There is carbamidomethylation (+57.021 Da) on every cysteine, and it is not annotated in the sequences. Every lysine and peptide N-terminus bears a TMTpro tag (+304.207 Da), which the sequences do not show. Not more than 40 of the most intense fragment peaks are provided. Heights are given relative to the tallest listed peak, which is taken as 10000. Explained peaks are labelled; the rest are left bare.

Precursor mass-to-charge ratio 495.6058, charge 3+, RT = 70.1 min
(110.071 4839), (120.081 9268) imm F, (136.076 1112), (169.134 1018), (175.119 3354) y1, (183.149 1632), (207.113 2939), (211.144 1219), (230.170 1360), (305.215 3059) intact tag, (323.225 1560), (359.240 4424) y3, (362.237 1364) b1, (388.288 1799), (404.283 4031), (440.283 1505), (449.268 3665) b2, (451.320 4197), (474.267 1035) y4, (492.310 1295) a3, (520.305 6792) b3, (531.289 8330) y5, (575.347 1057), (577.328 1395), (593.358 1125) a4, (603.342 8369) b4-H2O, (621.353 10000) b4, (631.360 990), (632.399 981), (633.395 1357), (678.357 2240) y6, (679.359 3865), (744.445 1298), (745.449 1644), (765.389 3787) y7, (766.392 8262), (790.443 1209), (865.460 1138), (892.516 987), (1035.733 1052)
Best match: GSATVSFGDLAR
Match confidence: almost certain, 99%
PTMs: only the fixed ones; Molecular formula: C58[13C]7H106N16[15N]2O21; Explained intensity: 56%; Bond coverage: 10 of 11; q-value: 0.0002; Observed mass: 1483.796 Da

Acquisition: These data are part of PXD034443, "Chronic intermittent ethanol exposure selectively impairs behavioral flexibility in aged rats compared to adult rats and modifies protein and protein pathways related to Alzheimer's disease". Sample: Rattus norvegicus. Conditions of this sample: material: hippocampus; time: young adult (8 weeks old at start); tmt mix: ethanol gavage and water gavage rats; fraction: 2. Digest: trypsin. Acquisition instrument: Q Exactive HF.